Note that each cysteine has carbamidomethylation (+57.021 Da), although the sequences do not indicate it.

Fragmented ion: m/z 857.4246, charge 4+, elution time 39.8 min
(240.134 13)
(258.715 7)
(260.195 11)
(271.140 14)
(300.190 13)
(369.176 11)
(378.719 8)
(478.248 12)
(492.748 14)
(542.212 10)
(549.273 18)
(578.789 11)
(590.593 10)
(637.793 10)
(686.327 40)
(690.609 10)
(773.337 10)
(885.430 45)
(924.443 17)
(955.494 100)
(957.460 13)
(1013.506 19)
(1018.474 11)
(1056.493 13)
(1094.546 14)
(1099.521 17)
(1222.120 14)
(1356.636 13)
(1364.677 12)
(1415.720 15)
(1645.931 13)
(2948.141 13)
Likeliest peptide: GLSEKPENSNVVFLKVDVDDAADVAQHCEIK
Match probability: 90%
Modified residues: only the fixed ones | Formula: C147H236N40O52S | Theoretical neutral mass: 3425.6773 Da | Error: -2.3 ppm | Bond coverage: 9 of 30 | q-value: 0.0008 | Source protein: Thioredoxin (THIO, B9EPZ9) | Protein positions: 44-74 | Residues whose order the peaks leave open: G1-N10, V11-F13, L14-D19, D20-A22, A25-Q26, C28-E29, I30-K31
Peak identities: {"b3-H2O": 240.13, "y2": 260.20, "b4-H2O": 369.18, "y8²⁺": 492.75, "y4": 549.27, "y5": 686.33, "y7": 885.43, "b9-H2O": 924.44, "y18²⁺": 1013.51, "b10": 1056.49, "y9": 1099.52, "b23²⁺": 1222.12, "y12": 1356.64}

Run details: Taxonomy: Salmo salar. Sample details: material: skin mucus; time: 7 weeks of feeding. Digestion enzyme: trypsin. Acquired on Q Exactive with HCD.